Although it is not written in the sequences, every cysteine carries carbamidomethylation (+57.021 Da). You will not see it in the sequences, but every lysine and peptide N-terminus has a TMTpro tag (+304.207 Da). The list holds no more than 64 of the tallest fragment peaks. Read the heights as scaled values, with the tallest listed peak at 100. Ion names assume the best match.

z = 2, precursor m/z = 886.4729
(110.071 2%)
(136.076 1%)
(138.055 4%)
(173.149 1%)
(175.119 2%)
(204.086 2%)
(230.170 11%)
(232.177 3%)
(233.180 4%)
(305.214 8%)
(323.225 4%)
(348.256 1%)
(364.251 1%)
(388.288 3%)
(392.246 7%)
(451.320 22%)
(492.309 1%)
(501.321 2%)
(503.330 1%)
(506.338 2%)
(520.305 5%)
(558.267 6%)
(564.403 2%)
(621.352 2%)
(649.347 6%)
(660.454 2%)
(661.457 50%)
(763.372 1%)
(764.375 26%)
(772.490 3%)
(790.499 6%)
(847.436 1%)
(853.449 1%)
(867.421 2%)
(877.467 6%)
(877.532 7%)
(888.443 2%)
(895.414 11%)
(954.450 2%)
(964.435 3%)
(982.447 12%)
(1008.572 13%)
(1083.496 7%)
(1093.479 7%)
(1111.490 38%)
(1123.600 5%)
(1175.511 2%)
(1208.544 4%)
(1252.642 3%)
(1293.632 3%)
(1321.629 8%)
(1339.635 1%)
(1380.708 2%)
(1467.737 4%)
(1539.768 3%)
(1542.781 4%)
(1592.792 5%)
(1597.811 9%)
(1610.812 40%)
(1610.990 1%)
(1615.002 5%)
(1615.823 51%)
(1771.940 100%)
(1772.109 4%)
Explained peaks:
y1 +K 451.320
y2 +L 564.403
y3 +P 661.457
y4 +E 790.499
y5 +S 877.532
y6 +M 1008.572
y7 +D 1123.600
y8 +E 1252.642
y9 +Q 1380.708
b1 +S 392.246
b2 +Q 520.305
b3 +E 649.347
b4 +D 764.375
b5 +M 895.414
b6 +S 982.447
b7 +E 1111.490
b8 +P 1208.544
b9 +L 1321.629
y4-H2O 772.490
b6-H2O 964.435
b7-H2O 1093.479
a1 364.251
a2 492.309
a3 621.352
a5 867.421
a6 954.450
a7 1083.496
a9 1293.632
p-H2O 2+ 877.467
p 1771.940
intact tag 305.214
Leading candidate: SQEDMSEPLK
Assignment confidence: 0.99
Close rivals: none close
Modifications: only the fixed ones | Calculated mass: 1770.9319 Da | Bonds covered: 9 of 9 | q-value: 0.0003 | Measured neutral mass: 1770.931 Da

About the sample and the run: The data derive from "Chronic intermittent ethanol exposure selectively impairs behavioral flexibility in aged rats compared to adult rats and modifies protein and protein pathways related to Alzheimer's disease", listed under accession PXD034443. Sample source (organism): Rattus norvegicus. Conditions of this sample: material: hippocampus; time: young adult (8 weeks old at start); tmt mix: ethanol gavage and water gavage rats; fraction: 15. For digestion, trypsin was used. These spectra were measured on Q Exactive HF.